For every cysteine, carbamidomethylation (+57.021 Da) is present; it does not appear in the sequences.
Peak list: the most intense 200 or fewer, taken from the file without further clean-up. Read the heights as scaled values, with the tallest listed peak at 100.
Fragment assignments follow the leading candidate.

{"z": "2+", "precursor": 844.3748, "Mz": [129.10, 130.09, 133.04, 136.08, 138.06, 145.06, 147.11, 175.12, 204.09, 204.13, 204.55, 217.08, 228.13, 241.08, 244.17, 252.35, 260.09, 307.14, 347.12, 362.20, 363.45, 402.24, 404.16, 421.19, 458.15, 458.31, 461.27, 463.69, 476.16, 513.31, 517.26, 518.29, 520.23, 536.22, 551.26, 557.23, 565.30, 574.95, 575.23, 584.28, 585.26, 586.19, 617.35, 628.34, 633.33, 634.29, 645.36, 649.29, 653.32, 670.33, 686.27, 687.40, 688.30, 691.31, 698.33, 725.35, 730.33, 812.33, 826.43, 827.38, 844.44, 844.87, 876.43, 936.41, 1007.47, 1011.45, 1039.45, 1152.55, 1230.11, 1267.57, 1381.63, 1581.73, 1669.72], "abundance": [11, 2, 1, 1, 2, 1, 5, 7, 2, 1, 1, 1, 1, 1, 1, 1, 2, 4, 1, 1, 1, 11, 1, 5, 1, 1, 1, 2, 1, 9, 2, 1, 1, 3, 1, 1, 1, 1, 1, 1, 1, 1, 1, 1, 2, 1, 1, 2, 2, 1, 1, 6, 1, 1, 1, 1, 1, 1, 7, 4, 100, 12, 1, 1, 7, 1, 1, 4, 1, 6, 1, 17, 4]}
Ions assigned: 147.11 (y(1)), 307.14 (y(2)), 421.19 (y(3)), 536.22 (y(4)), 649.29 (y(5)), 876.43 (y(7)), 812.33 (b(6)), 463.69 (b(7)^2+), 1039.45 (b(8)), 520.23 (b(8)^2+), 1152.55 (b(9)), 1267.57 (b(10)), 634.29 (b(10)^2+), 691.31 (b(11)^2+), 129.10 (y(1)-H2O), 130.09 (y(1)-NH3), 404.16 (y(3)-NH3), 133.04 (immonium C(cam))
Possible peptides:
  RCPTCHNIIDNCK: 0.99
Modified residues: only the fixed ones | Molecular formula: C66H110N24O22S3 | Monoisotopic mass: 1686.7389 Da | Cleavages seen: 7 of 12

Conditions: The origin of the sample is Mus musculus. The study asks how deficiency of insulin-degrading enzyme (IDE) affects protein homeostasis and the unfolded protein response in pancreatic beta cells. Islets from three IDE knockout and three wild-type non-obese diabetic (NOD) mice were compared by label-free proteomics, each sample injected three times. Experimental condition: strain: NOD; material: pancreatic islets. The protein sample was treated with trypsin for digestion. Instrument: timsTOF. Processing: isotope clusters collapsed and converted to charge 1; other peaks left as measured.